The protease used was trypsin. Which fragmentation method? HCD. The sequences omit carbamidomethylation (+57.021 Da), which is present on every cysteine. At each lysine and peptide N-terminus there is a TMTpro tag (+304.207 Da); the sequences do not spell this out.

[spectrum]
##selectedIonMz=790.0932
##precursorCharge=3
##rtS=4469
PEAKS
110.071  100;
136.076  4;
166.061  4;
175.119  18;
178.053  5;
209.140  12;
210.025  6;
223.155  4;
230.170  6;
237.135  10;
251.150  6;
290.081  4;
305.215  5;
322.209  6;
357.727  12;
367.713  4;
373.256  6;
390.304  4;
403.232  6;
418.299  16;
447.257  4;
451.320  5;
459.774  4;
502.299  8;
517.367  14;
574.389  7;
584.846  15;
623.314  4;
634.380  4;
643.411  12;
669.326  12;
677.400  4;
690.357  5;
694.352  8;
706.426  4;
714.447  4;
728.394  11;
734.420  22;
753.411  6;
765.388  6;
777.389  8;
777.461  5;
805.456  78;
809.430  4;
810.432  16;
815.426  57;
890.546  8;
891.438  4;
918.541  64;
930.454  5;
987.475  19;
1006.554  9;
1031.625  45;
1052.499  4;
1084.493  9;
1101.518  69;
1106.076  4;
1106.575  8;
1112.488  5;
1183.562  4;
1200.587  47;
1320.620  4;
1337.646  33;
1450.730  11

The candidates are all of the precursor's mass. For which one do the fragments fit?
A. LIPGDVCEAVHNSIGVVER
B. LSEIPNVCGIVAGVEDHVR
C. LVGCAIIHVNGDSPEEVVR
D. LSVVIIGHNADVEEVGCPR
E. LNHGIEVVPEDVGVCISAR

Answer: C

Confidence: 99%
Peak identities:
* 175.119 = y_1 +R
* 373.256 = y_3 +VV
* 502.299 = y_4 +E
* 728.394 = y_6 +PE
* 815.426 = y_7 +S
* 930.454 = y_8 +D
* 987.475 = y_9 +G
* 1101.518 = y_10 +N
* 1200.587 = y_11 +V
* 1337.646 = y_12 +H
* 669.326 = y_12^2
* 1450.730 = y_13 +I
* 418.299 = b_1 +L
* 517.367 = b_2 +V
* 574.389 = b_3 +G
* 734.420 = b_4 +C
* 805.456 = b_5 +A
* 918.541 = b_6 +I
* 1031.625 = b_7 +I
* 584.846 = b_8^2 +H
* 634.380 = b_9^2 +V
* 1084.493 = y_10-17
* 1183.562 = y_11-17
* 1320.620 = y_12-17
* 390.304 = a_1
* 706.426 = a_4
* 777.461 = a_5
* 890.546 = a_6
* 209.140 = internal-HV-28
* 223.155 = internal-IH-28
* 237.135 = internal-HV
* 251.150 = internal-IH
* 110.071 = immonium H
* 305.215 = tag ion